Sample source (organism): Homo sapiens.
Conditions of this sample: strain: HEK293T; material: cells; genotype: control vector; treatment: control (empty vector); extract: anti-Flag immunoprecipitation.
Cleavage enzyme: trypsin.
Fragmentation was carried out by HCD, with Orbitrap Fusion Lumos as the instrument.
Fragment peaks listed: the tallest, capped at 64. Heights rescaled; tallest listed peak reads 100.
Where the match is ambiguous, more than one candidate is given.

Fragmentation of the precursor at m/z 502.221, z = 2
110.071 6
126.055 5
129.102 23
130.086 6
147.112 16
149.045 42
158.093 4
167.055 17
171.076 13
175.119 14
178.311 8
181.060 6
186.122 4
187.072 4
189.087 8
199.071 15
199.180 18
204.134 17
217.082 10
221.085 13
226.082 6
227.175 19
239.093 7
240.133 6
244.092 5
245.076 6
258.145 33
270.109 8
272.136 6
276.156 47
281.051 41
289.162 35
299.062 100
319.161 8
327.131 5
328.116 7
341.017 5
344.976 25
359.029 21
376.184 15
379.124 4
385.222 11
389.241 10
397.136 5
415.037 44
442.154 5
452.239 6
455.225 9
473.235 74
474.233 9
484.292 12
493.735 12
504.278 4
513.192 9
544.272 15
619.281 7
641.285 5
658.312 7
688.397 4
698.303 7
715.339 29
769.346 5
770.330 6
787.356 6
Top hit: ESENAPGDGK (confident)
Modifications: none
Calculated monoisotopic mass: 1002.4254 Da
Share of listed intensity explained: 30%
Bonds covered: 8 of 9
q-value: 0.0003
Taxon: Homo sapiens
Observed mass: 1002.427 Da
Residues the ladder does not order: E1-S2
Explained peaks:
| m/z | ion |
|---|---|
| 129.102 | y1-18 |
| 130.086 | y1-17 |
| 147.112 | y1 |
| 186.122 | y2-18 |
| 189.087 | a2 |
| 199.071 | b2-18 |
| 204.134 | y2 |
| 217.082 | b2 |
| 270.109 | internal PGD |
| 319.161 | y3 |
| 327.131 | internal PGDG |
| 328.116 | b3-18 |
| 376.184 | y4 |
| 442.154 | b4-18 |
| 455.225 | y5-18 |
| 473.235 | y5 |
| 513.192 | b5-18 |
| 544.272 | y6 |
| 641.285 | y7-17 |
| 658.312 | y7 |
| 769.346 | y8-18 |
| 770.330 | y8-17 |
| 787.356 | y8 |